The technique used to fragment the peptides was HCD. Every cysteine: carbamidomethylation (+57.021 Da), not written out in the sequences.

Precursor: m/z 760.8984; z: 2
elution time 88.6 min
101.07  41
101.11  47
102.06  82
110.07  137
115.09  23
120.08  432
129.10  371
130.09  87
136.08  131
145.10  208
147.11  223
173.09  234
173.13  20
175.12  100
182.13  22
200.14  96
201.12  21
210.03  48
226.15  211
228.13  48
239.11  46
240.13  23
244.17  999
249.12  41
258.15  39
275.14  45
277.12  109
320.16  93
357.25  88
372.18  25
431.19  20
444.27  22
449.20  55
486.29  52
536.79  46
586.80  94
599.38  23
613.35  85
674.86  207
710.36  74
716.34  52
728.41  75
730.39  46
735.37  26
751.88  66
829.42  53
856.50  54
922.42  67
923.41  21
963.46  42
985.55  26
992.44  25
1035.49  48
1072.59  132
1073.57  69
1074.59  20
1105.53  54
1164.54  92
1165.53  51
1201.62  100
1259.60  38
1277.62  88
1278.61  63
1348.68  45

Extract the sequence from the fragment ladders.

Precursor (2+) at m/z 760.8984: neutral mass 1519.782 Da.

Beginning at water plus a proton (19.018), read the y ions from the C-terminus:
y1 147.11: +128.09 = K
y2 244.17: +97.06 = P
y3 357.25: +113.08 = L/I
y4 486.29: +129.04 = E
y5 599.38: +113.09 = L/I
y6 728.41: +129.03 = E
y7 856.50: +128.09 = K
y8 985.55: +129.05 = E
y9 1072.59: +87.04 = S
y10 1201.62: +129.03 = E
y11 1348.68: +147.06 = F
Beyond the last y ion, up to the whole peptide (MH+): 172.11 = a gap, not read here

Reading from the N-terminal end, the b series starts at a proton (1.007):
b2 173.09: +172.08 = a gap that could be A + T
b3 320.16: +147.07 = F
b4 449.20: +129.04 = E
b ion 922.42: +473.22 = a gap, not read here
b ion 1035.49: +113.07 = L/I
b ion 1164.54: +129.05 = E
b ion 1277.62: +113.08 = L/I
Going from the last b ion to the whole peptide (MH+ minus water): 225.16 = a gap that could be K + P

These steps get as far as (172.08 Da)FESEKELELPK, leaving the gaps open. L stands for leucine or isoleucine, which have the same mass.

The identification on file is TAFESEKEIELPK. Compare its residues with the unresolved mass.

172.08 = TA (calculated 172.085)
Total: 1519.777 Da calculated, 1519.782 Da from the precursor.

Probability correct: 0.99
Annotation:
y1 147.11
y2 244.17
y3 357.25
y4 486.29
y5 599.38
y6 728.41
y7 856.50
y8 985.55
y9 1072.59
y9++ 536.79
y10 1201.62
y11 1348.68
y11++ 674.86
y12++ 710.36
b2 173.09
b3 320.16
b4 449.20
b8 922.42
b9 1035.49
b10 1164.54
b11 1277.62
y1-H2O 129.10
y1-NH3 130.09
y2-H2O 226.15
b4-H2O 431.19
b11-H2O 1259.60
a2 145.10
prec-H2O++ 751.88
internal EK-H2O 240.13
internal FE-CO 249.12
internal EK 258.15
internal FE 277.12
internal EIE 372.18
Imm-K 101.11
Imm-E 102.06
Imm-F 120.08